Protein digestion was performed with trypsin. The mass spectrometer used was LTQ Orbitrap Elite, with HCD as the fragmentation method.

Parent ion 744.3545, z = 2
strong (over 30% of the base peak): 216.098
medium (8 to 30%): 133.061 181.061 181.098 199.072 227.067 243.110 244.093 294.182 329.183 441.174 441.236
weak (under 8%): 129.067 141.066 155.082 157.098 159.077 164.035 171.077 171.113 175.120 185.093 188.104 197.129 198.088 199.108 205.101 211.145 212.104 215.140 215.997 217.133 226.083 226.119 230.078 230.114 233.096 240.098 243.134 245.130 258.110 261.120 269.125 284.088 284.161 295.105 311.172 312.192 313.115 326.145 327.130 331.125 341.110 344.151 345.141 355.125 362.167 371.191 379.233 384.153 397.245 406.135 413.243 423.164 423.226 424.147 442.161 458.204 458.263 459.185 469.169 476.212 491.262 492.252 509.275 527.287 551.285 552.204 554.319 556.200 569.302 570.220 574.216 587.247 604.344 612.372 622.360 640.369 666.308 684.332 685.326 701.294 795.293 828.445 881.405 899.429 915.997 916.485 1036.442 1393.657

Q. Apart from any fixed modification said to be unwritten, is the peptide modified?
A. None.

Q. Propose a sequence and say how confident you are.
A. SQLPTLEQDGGTQN, probability 0.99

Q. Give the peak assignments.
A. 133.06 is y1, 261.12 is y2, 362.17 is y3, 476.21 is y5, 216.10 is b2, 329.18 is b3, 527.29 is b5, 640.37 is b6, 243.11 is y2-18, 244.09 is y2-17, 345.14 is y3-17, 458.20 is y5-18, 459.19 is y5-17, 574.22 is y6-17, 198.09 is b2-18, 199.07 is b2-17, 311.17 is b3-18, 509.28 is b5-18, 622.36 is b6-18, 188.10 is a2, 612.37 is a6, 141.07 is int(GT-18), 159.08 is int(GT), 171.11 is int(PT-28), 181.10 is int(PT-18), 197.13 is int(TL-18), 199.11 is int(PT), 211.15 is int(LP), 212.10 is int(TQ-18), 215.14 is int(TL), 230.08 is int(DGG), 230.11 is int(TQ), 240.10 is int(EQ-18), 243.13 is int(LE), 258.11 is int(EQ), 294.18 is int(LPT-18), 312.19 is int(LPT), 331.13 is int(DGGT), 371.19 is int(LEQ), 441.24 is int(PTLE)

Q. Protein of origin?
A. Transcriptional coactivator YAP1 (YAP1, P46937), residues 350 to 363.